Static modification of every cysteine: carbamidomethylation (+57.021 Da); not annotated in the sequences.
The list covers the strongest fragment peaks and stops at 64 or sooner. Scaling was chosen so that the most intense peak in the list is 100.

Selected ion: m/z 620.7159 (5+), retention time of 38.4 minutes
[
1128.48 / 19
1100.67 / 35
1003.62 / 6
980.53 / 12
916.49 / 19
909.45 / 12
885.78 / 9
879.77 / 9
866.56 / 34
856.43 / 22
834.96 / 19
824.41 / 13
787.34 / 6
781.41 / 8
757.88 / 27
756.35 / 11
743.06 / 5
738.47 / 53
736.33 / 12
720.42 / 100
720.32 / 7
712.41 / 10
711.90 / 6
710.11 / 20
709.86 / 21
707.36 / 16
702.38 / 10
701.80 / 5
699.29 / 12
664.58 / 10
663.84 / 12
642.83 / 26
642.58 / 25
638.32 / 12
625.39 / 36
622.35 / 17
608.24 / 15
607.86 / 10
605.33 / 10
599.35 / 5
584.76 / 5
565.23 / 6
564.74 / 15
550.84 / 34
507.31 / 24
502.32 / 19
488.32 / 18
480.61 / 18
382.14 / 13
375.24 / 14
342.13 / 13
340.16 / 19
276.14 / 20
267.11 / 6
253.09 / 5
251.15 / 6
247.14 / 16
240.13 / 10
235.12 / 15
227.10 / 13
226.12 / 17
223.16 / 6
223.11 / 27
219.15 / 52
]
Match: VFQASPEDHEKYGGDPQNPHKLHIVTR
ID confidence: confident, 99%
Mods: none
Molecular formula: C137H207N41O42
Share of listed intensity explained: 61%
Protein match: Large ribosomal subunit protein uL30m (MRPL30, Q8TCC3)
Location: 45-71
Organism: Homo sapiens
Neutral mass: 3098.543 Da
Order taken from the database: V1-F2, Q3-S5, P6-E10, G13-D15, P16-Q17, V25-R27
Peak labels:
219.15 a2
223.16 internal LH-28
226.12 internal PQ
227.10 internal PE
235.12 internal PH
247.14 b2
251.15 internal LH
253.09 internal DH
267.11 internal HE
276.14 internal FQ
340.16 internal PQN
342.13 internal PED
375.24 y3
382.14 internal EDH
480.61 y12^3
488.32 y4
502.32 y8^2
550.84 y9^2
599.35 y10-17^2
607.86 y10^2
625.39 y5
711.90 y12-17^2
720.42 y12^2
736.33 b13-17^2
738.47 y6
834.96 y15^2
856.43 y22^3
866.56 y7
916.49 y16^2
980.53 y17^2
1003.62 y8
1100.67 y9

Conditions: Sample origin: Homo sapiens. Recorded for this sample: material: cultured colon cancer cells; method: Q Exactive LC-MS/MS. Protein cleavage by trypsin. Fragmentation was carried out by HCD.